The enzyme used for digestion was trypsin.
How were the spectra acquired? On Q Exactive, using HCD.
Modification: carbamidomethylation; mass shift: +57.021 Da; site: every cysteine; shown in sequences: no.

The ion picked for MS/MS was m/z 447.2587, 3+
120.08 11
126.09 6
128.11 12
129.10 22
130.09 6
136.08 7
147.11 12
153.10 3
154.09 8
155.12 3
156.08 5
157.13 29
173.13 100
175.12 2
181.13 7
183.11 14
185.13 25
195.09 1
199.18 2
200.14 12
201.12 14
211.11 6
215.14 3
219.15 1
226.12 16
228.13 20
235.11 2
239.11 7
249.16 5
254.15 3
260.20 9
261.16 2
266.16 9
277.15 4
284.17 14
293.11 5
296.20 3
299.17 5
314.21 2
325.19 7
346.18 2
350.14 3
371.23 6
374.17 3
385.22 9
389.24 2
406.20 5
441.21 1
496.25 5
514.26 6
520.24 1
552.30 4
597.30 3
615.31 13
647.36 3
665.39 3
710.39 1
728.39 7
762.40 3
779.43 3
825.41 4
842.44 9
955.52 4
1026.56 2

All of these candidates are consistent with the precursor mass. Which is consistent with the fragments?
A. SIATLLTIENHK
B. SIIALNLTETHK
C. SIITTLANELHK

Choice B, SIIALNLTETHK. Compare the matched b and y ions: 3 for A, 11 for B and 5 for C.

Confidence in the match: 0.99
Interpreted peaks:
y1-H2O	129.10
y1-NH3	130.09
y1	147.11
int IA-CO	157.13
a2	173.13
b2-H2O	183.11
int IA	185.13
int LN-CO	200.14
b2	201.12
int LT	215.14
int LN	228.13
int TH	239.11
y2-H2O	266.16
y2	284.17
b3-H2O	296.20
int ALN	299.17
b3	314.21
y3	385.22
y4-H2O	496.25
y4	514.26
y5-H2O	597.30
y5	615.31
y6-H2O	710.39
y6	728.39
y7-NH3	825.41
y7	842.44
y8	955.52
y9	1026.56